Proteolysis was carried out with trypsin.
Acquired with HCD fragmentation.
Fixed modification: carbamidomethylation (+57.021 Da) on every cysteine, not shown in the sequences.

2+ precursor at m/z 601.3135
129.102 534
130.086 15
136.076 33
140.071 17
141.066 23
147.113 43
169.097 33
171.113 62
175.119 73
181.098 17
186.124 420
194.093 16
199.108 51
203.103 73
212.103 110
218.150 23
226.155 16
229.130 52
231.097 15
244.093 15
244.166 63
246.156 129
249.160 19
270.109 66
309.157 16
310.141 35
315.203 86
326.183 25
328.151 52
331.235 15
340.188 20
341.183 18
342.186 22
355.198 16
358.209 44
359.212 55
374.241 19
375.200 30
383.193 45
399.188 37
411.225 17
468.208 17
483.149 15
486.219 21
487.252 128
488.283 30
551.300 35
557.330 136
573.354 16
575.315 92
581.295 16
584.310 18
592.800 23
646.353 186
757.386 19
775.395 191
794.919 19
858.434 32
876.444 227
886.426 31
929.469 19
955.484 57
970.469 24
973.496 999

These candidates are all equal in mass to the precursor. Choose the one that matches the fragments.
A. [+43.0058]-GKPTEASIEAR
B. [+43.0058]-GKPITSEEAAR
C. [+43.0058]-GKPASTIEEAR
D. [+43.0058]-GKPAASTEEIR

A
Number of matched b and y ions: 13 for A, 8 for B, 9 for C and 7 for D.

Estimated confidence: very high, 99%
Annotated peaks: 171.113 [int(PT-28)]; 175.119 [y1]; 181.098 [int(PT-18)]; 199.108 [int(PT)]; 203.103 [int(TE-28)]; 212.103 [b2-17]; 226.155 [int(KP)]; 229.130 [b2]; 231.097 [int(TE)]; 246.156 [y2]; 309.157 [b3-17]; 310.141 [int(PTE-18)]; 326.183 [b3]; 328.151 [int(PTE)]; 375.200 [y3]; 399.188 [int(PTEA)]; 486.219 [int(PTEAS)]; 487.252 [y9^2]; 488.283 [y4]; 551.300 [y10^2]; 575.315 [y5]; 592.800 [parent-17^2]; 646.353 [y6]; 757.386 [y7-18]; 775.395 [y7]; 858.434 [y8-18]; 876.444 [y8]; 955.484 [y9-18]; 973.496 [y9]